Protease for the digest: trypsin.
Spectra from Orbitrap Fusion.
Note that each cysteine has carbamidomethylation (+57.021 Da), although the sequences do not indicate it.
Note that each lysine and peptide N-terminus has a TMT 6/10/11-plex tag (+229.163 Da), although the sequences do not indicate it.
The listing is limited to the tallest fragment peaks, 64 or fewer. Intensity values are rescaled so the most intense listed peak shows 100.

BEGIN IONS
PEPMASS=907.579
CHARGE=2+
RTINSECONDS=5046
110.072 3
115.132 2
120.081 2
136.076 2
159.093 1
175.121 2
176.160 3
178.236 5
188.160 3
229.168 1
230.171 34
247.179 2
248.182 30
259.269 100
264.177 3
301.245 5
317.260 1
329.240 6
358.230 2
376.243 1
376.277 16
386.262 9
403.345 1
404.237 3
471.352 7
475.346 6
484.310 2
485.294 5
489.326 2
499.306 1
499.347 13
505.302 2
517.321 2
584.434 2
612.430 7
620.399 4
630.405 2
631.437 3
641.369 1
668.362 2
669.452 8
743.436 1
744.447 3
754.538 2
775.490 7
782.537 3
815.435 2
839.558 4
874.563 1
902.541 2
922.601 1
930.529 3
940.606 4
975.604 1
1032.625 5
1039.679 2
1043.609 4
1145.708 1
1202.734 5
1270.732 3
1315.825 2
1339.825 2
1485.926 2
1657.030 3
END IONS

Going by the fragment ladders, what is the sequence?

Taking the precursor at m/z 907.579 with its charge of 2+, we get a neutral mass of 1813.143 Da.

y ladder (C-terminus first), start = water + proton (19.018):
y1 376.277: +357.259 = K(+229.16)
y2 475.346: +99.069 = V
y(n) 631.437: +156.091 = a gap that fits R, or G + V (order open)
y(n) 775.490: +144.053 = a gap that fits G + S (order open)
y(n) 874.563: +99.073 = V
y(n) 975.604: +101.041 = T
y(n) 1032.625: +57.021 = G
y(n) 1145.708: +113.083 = L/I
y(n) 1202.734: +57.026 = G
y(n) 1315.825: +113.091 = L/I
y(n) 1485.926: +170.101 = a gap that fits A + V, or G + L/I (order open)
MH+ exceeds the last y ion by 328.22, corresponding to V with the terminal +229.16

Start at 1.007 (a proton) and follow the b series from the N-terminus:
b1 329.240: +328.233 = V with the terminal +229.16
b2 386.262: +57.022 = G
b3 499.347: +113.085 = L/I
b4 612.430: +113.083 = L/I
b5 669.452: +57.022 = G
b6 782.537: +113.085 = L/I
b7 839.558: +57.021 = G
b8 940.606: +101.048 = T
b9 1039.679: +99.073 = V
b(n) 1339.825: +300.146 = an unresolved gap
From: last b ion; to: whole peptide (MH+ - H2O); difference: 456.32 = a gap that fits K(+229.16) + V (order open)

Sequence with mass gaps: VGLLGLGTV[144.053 Da][156.091 Da]VK. Mass does not tell L from I, so L stands for either.

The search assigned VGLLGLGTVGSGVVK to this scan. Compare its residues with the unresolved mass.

Gap 144.053 -> GS (144.053)
Gap 156.091 -> GV (156.090)
Total: 1813.144 Da calculated, 1813.143 Da from the precursor.

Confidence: 0.99
Peak annotations: cleaved tag 230.17, a1 301.25, b1 329.24, y1 376.28, b2 386.26, a3 471.35, y2 475.35, b3 499.35, a4 584.43, b4 612.43, y4 631.44, b5 669.45, a6 754.54, y6 775.49, b6 782.54, b7 839.56, y7 874.56, b8-H2O 922.60, b8 940.61, y8 975.60, y9 1032.63, b9 1039.68, y10 1145.71, y11 1202.73, y12 1315.83, b13 1339.83, y14 1485.93